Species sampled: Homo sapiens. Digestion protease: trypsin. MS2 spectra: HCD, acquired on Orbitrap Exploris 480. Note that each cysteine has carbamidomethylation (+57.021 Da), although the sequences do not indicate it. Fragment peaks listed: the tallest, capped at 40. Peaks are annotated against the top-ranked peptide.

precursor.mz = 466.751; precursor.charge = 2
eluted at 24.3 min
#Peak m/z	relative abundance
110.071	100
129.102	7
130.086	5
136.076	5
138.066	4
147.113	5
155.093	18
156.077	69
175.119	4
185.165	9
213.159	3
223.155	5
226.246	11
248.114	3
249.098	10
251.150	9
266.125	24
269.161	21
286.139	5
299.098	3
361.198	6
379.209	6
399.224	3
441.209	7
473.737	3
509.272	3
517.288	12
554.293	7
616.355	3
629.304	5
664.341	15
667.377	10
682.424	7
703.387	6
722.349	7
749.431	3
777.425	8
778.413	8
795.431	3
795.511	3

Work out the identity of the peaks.
mz,ion
110.071,imm(H)
138.066,y1-18
156.077,y1
248.114,b2-18
249.098,b2-17
251.150,y2-18
266.125,b2
269.161,y2
286.139,internal-LGD
361.198,b3-18
379.209,b3
399.224,internal-LLGD
441.209,y4
554.293,y5
664.341,b6
667.377,y6
749.431,a7
777.425,b7
778.413,y7-17
795.431,y7

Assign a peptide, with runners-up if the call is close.
  HQLLGDLH (prob. 99%)

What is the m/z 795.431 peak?
At m/z 795.431: y7, corresponding to the last 7 residues (QLLGDLH), charge 1+.